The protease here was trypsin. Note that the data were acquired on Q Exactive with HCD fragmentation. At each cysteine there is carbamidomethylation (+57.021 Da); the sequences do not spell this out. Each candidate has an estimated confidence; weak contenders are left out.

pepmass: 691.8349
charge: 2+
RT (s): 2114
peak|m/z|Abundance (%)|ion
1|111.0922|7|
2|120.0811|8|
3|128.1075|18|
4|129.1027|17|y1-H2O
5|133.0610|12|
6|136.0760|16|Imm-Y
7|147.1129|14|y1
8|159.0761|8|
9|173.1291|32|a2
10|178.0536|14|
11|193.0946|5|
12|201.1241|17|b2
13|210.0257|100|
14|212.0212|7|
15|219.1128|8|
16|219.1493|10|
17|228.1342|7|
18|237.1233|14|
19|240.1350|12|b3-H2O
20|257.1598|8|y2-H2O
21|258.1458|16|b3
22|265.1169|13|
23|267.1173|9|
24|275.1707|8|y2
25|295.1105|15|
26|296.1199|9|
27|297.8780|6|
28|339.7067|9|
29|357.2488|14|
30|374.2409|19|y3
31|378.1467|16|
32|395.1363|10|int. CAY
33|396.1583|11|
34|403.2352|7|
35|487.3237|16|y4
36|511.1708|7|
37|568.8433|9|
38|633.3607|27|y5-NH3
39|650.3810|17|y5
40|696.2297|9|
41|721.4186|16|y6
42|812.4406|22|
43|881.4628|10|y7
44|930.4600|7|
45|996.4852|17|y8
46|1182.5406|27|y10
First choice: VTGEDCAYIVQK
Posterior probability: 99%
Monoisotopic mass: 1381.6548 Da
Error: +0.3 ppm
Intensity explained: 44%
Cleavages seen: 10 of 11
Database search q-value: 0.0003
Measured neutral mass: 1381.655 Da